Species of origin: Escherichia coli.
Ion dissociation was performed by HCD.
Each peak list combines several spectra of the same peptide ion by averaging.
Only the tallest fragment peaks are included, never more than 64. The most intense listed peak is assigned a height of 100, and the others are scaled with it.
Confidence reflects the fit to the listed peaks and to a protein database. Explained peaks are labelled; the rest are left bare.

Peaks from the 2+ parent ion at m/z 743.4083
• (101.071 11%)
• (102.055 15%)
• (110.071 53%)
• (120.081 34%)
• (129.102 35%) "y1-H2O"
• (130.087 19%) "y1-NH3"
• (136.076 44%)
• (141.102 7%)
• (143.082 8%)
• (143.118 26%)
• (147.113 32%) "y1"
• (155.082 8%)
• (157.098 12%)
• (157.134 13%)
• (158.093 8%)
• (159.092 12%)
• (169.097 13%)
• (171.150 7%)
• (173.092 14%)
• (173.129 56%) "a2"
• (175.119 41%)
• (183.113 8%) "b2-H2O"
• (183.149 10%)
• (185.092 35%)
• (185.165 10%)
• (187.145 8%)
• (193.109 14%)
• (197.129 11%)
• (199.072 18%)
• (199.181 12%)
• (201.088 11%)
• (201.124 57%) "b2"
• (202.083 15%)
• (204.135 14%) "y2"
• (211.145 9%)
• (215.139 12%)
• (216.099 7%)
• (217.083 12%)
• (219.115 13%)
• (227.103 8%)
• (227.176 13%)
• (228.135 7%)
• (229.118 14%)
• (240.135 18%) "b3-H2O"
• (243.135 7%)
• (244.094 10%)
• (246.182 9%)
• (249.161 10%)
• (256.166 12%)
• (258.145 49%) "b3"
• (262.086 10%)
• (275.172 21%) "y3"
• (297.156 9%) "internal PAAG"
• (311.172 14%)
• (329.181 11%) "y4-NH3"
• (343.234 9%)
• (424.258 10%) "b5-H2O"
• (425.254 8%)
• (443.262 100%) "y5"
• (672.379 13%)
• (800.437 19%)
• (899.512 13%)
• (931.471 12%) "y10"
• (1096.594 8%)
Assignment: SIGIALGAC[Carbamidomethyl]TVPAAGK, probability 0.90
Modifications: carbamidomethylation on C9
Elemental formula: C64H112N18O20S
Backbone bonds with an ion: 7 of 15
Taxon: Escherichia coli